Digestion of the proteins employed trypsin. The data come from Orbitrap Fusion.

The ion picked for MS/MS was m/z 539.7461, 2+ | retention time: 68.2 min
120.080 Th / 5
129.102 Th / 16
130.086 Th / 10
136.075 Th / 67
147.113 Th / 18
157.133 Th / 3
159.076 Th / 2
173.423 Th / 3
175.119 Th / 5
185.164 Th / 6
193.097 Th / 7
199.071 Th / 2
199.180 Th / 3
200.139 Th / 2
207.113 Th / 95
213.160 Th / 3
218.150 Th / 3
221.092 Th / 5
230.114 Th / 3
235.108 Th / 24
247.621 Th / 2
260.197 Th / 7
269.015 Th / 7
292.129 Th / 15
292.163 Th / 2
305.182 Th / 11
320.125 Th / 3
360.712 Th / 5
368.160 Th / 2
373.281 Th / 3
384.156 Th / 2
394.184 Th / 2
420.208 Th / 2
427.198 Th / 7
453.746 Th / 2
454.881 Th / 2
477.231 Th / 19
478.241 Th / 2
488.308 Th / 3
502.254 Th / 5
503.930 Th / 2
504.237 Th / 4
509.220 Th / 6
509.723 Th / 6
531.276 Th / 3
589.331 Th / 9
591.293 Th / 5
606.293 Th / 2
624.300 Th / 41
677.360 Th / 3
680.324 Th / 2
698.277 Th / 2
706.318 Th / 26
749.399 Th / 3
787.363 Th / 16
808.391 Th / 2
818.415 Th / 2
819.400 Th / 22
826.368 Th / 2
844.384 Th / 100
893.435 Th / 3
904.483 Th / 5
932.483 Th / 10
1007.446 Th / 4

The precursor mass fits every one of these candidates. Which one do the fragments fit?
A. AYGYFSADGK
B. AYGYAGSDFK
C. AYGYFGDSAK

Choose C, AYGYFGDSAK.

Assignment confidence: 0.99
Peak labels: {"120.080": "imm(F)", "129.102": "y1-H2O", "130.086": "y1-NH3", "136.075": "imm(Y)", "147.113": "y1", "159.076": "SA internal", "193.097": "YG-CO internal", "200.139": "y2-H2O", "207.113": "a2", "218.150": "y2", "221.092": "YG internal", "230.114": "y5-H2O(2+)", "235.108": "b2", "292.129": "b3", "305.182": "y3", "320.125": "FGD internal", "368.160": "GYF internal", "384.156": "YGY internal", "394.184": "y7(2+)", "420.208": "y4", "477.231": "y5", "606.293": "y6-H2O", "624.300": "y6", "787.363": "y7", "826.368": "y8-H2O", "844.384": "y8", "1007.446": "y9"}
Further peaks fit a co-eluting peptide: RGYVDDIIK/2 at m/z 539.80, with y2 260.197, y3 373.281, y4 488.308, b5 591.293, b6 706.318, b7 819.400, b8 932.483